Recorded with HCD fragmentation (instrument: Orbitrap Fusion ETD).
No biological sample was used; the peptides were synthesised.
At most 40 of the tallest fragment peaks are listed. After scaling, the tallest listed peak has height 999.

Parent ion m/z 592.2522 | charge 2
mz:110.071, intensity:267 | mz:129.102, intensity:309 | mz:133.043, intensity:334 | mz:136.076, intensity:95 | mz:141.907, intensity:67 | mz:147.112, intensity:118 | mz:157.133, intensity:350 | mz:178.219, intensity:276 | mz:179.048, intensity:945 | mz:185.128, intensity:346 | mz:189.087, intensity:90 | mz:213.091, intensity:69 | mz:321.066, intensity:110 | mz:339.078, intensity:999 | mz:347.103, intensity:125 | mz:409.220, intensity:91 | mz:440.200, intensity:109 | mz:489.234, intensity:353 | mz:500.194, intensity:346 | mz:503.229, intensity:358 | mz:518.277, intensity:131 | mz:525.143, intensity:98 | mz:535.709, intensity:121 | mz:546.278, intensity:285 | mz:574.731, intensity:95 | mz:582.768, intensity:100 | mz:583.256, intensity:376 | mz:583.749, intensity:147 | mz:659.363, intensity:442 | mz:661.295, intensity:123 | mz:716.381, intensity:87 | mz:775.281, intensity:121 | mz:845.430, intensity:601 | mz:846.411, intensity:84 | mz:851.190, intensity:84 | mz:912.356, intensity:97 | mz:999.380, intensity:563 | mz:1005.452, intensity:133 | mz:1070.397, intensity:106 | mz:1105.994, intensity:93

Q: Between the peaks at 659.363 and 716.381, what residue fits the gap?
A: The residue mass of glycine (G) is 57.021, which matches the gap of 57.018.

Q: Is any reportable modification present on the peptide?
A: Modified: yes (carbamidomethylation on C9 and carbamidomethylation on C10).

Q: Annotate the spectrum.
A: {"y1 +C(cam)": 179.048, "y2 +C(cam)": 339.078, "y4 +GE": 525.143, "y6 +HI": 775.281, "y7 +H": 912.356, "y8 +S": 999.380, "y8^2+": 500.194, "y9 +A": 1070.397, "y9^2+": 535.709, "b2 +LA": 185.128, "b4 +SH": 409.220, "b5 +H": 546.278, "b6 +I": 659.363, "b7 +G": 716.381, "b8 +E": 845.430, "b9 +C(cam)": 1005.452, "b9^2+": 503.229, "y2-H2O": 321.066, "a2": 157.133, "a5": 518.277, "parent-H2O^2+": 583.256, "parent-NH3^2+": 583.749, "internal-GEC(cam)": 347.103, "H immonium": 110.071, "C(cam) immonium": 133.043}

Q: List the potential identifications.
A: LASHHIGEC(cam)C(cam) [high, 99%]

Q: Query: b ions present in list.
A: b2, b4, b5, b6, b7, b8 and b9.

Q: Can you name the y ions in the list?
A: y1, y2, y4, y6, y7, y8 and y9.